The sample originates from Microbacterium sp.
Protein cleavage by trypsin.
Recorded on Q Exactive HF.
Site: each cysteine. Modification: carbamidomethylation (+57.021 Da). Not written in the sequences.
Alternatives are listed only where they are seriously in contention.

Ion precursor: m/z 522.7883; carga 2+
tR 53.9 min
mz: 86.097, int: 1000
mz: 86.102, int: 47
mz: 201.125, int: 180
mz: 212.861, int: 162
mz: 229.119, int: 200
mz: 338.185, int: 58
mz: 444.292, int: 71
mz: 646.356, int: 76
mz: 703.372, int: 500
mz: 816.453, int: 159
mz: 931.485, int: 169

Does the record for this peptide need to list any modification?
Nope.

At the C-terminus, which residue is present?
R (arginine).

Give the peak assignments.
444.292 [y4+]; 646.356 [y6+ +SD]; 703.372 [y7+ +G]; 816.453 [y8+ +I]; 931.485 [y9+ +D]; 229.119 [b2+ +ID]; 201.125 [a2+]; 86.097 [imm L/I]

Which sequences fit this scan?
IDIGSDAVVR [0.99]

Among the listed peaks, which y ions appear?
y4, y6, y7, y8 and y9.

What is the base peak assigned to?
The peak at m/z 86.097 comes from imm L/I, that is, the immonium ion of leucine or isoleucine.

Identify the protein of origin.
Peroxynitrite isomerase (MLI01_05310, A0A4Y4B211, Microbacterium maritypicum), residues 146 to 155; number of other genes with the same peptide: 3.

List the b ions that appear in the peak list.
b2.